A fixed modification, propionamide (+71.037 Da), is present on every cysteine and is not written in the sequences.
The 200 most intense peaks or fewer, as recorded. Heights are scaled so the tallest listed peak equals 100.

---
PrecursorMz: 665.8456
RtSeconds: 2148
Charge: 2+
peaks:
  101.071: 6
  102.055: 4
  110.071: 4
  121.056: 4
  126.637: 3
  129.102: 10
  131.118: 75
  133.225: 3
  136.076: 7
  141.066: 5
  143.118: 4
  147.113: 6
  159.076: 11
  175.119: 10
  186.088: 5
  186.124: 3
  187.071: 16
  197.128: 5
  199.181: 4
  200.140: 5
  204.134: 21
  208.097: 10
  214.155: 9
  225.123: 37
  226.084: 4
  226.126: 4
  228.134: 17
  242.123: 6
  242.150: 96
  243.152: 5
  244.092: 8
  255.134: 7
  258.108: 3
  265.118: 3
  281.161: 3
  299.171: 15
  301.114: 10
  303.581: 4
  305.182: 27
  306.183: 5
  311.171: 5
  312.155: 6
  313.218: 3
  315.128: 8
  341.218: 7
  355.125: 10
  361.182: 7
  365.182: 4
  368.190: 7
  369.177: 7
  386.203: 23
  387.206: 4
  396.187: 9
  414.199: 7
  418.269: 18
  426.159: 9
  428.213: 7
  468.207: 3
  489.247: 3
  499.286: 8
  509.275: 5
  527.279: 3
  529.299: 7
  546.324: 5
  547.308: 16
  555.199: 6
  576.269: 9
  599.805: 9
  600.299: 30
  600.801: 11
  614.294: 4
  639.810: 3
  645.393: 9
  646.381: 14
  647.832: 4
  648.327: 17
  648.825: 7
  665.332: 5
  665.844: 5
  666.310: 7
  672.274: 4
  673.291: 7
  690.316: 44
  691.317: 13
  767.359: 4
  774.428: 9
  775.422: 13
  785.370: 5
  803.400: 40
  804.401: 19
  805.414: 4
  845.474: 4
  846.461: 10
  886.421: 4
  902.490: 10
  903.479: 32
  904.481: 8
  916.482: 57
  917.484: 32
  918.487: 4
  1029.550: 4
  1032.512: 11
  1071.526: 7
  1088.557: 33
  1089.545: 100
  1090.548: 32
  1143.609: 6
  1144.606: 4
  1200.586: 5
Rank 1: LQGEGAEVQ(deam)LTGK
How sure: good
Could also be: -
Modified residues: deamidation on Q9
Elemental formula: C56H95N15O22
Mass error: -0.7 ppm
Intensity explained: 48%
Precursor neutral mass: 1329.677 Da
Interpreted peaks: 101.071 (imm(Q)), 102.055 (imm(E)), 129.102 (y1-H2O+), 141.066 (internal TG-H2O), 147.113 (y1+), 159.076 (internal TG), 186.088 (internal QG), 186.124 (y2-H2O+), 187.071 (internal GE), 204.134 (y2+), 214.155 (a2+), 225.123 (b2-NH3+), 226.084 (internal GEG-H2O), 226.126 (b2-NH3+ isotope), 242.150 (b2+), 243.152 (b2+ isotope), 244.092 (internal GEG), 258.108 (internal EGA), 281.161 (b3-H2O+), 299.171 (b3+), 305.182 (y3+), 306.183 (y3+ isotope), 315.128 (internal QGE), 418.269 (y4+), 428.213 (b4+), 468.207 (b5-NH3+), 529.299 (y5-H2O+), 547.308 (y5+), 600.299 (y12-H2O++), 600.801 (y12-H2O++ isotope), 646.381 (y6+), 665.844 (precursor++), 767.359 (b8-NH3+), 775.422 (y7+), 846.461 (y8+), 903.479 (y9+), 904.481 (y9+ isotope), 1032.512 (y10+), 1071.526 (y11-H2O+), 1089.545 (y11+), 1090.548 (y11+ isotope), 1200.586 (y12-NH3+)

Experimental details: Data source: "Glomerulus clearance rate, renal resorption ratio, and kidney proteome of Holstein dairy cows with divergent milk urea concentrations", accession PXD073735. Sample source (organism): Bos taurus. Conditions of this sample: strain: German Holstein; material: kidney cortex and medulla; medium: total mixed ration, 15% crude protein. The protein sample was treated with trypsin for digestion. The experiment used Q Exactive HF as its mass spectrometer.